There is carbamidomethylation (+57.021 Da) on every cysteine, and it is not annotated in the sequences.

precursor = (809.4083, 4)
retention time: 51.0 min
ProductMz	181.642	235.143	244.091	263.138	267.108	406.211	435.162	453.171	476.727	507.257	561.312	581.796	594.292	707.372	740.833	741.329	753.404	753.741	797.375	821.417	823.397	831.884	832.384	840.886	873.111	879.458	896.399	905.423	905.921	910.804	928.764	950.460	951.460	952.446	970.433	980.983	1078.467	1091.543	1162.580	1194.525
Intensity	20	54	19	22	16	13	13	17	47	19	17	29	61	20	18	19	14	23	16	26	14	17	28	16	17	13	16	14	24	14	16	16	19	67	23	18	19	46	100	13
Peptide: YVDQLNEDPHTHGIIVQLPLPAHLDEDR
Probability: 60%
Observed mass: 3233.604 Da
Peaks accounted for: 235.143 (a2), 263.138 (b2), 476.727 (y8++), 581.796 (y10++), 753.404 (y20+++), 753.741 (y20+++ isotope), 952.446 (y8), 1162.580 (y10)

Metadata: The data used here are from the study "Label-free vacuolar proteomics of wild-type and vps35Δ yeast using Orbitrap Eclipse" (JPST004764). The sample analysed here came from Saccharomyces cerevisiae. Peptides were generated by digestion with trypsin. Recorded with HCD fragmentation (instrument: Orbitrap Eclipse).